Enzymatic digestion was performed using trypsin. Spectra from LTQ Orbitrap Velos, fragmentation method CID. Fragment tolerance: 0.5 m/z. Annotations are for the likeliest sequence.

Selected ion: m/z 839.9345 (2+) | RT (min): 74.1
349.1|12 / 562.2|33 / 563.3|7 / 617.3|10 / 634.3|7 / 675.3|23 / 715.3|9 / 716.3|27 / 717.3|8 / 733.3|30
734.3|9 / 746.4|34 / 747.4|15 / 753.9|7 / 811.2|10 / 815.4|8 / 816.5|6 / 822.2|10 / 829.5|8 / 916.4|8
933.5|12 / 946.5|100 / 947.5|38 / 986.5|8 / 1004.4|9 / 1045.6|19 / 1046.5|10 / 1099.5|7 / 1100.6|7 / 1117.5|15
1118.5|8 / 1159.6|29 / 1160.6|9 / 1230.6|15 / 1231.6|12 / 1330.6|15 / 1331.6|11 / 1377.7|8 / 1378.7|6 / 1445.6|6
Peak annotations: 349.1 [y3] | 562.2 [y5] | 563.3 [y5 iso1] | 617.3 [b6-NH3] | 634.3 [b6] | 675.3 [y6] | 715.3 [b7-H2O] | 716.3 [b7-NH3] | 717.3 [b7-NH3 iso1] | 733.3 [b7] | 734.3 [b7 iso1] | 746.4 [y7] | 747.4 [y7 iso1] | 753.9 [y14^2] | 815.4 [y8-H2O] | 829.5 [b8-NH3] | 916.4 [b9-NH3] | 933.5 [b9] | 946.5 [y9] | 947.5 [y9 iso1] | 986.5 [b10-H2O] | 1004.4 [b10] | 1045.6 [y10] | 1046.5 [y10 iso1] | 1099.5 [b11-H2O] | 1100.6 [b11-NH3] | 1117.5 [b11] | 1118.5 [b11 iso1] | 1159.6 [y11] | 1160.6 [y11 iso1] | 1230.6 [y12] | 1330.6 [b13] | 1331.6 [b13 iso1] | 1377.7 [y13] | 1378.7 [y13 iso1] | 1445.6 [b14]
Call: TAEFANVLSALNVDSK [99%]
Mods: none
Monoisotopic mass: 1677.8574 Da
Precursor error: -1.7 ppm
Cleavages seen: 11 of 15
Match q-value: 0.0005
Order not fixed by the main ion series: T1-A2, L8-S9, N12-V13, S15-K16